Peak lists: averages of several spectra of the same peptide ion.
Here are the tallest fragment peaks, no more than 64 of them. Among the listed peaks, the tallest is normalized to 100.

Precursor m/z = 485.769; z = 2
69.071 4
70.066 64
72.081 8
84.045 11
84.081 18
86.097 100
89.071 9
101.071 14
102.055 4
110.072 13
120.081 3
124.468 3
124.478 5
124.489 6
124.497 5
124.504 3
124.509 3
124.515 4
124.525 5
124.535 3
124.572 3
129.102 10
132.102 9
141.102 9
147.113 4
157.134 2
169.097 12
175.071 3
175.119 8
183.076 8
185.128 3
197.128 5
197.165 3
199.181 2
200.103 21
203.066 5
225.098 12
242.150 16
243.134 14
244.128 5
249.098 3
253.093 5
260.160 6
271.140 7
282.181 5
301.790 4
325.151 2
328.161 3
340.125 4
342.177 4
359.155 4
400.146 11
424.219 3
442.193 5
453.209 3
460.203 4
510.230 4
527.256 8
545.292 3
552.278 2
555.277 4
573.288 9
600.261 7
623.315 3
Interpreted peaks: y1 at 132.102 | y2 at 260.160 | b2 at 200.103 | b3 at 271.140 | b4 at 342.177 | b6 at 527.256 | y2-18 at 242.150 | y2-17 at 243.134 | b2-17 at 183.076 | b4-17 at 325.151 | b6-17 at 510.230 | b7-17 at 623.315 | int(AAAN) at 328.161 | imm(Q-17) at 84.045 | imm(L/I) at 86.097 | imm(Q) at 101.071
Match: AQAAANIAQL, 99%
Chemical formula: C41H71N13O14; Theoretical neutral mass: 969.5243 Da; Explained intensity: 42%; Bond coverage: 6 of 9; Protein match: Multidrug efflux pump subunit AcrA (acrA, P0AE06); Protein positions: 115-124

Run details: In terms of species, the sample is from Escherichia coli. MS2 fragmentation method: HCD.